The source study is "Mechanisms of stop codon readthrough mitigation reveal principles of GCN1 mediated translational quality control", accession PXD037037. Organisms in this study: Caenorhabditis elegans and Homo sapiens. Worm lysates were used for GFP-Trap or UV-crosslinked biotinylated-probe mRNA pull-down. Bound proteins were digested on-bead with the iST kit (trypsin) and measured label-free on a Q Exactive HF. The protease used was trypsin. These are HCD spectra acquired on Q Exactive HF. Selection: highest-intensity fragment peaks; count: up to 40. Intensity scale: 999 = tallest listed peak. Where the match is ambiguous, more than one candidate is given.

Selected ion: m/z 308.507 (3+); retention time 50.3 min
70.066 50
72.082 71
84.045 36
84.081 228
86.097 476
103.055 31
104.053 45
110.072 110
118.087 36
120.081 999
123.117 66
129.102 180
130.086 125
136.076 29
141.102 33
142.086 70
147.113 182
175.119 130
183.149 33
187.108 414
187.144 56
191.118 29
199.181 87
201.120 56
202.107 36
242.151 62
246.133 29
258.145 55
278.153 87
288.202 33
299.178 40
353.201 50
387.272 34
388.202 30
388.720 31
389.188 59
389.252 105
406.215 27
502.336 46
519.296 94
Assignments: immonium Q-NH3 (84.045) | immonium K-NH3 (84.081) | immonium L/I (86.097) | immonium M (104.053) | immonium F (120.081) | y1-H2O (129.102) | y1-NH3 (130.086) | y1 (147.113) | a2 (191.118) | internal IQ (242.151) | internal AK(+58.01) (258.145) | y2 (278.153) | y5++ (353.201) | y3-H2O (388.202) | y6++ (388.720) | y3-NH3 (389.188) | y3 (406.215) | y4 (519.296)
Peptide call: FAK(+58.01)IQMK
P(correct): 0.75
Next best: another sequence or form 0.25
Measured neutral mass: 922.499 Da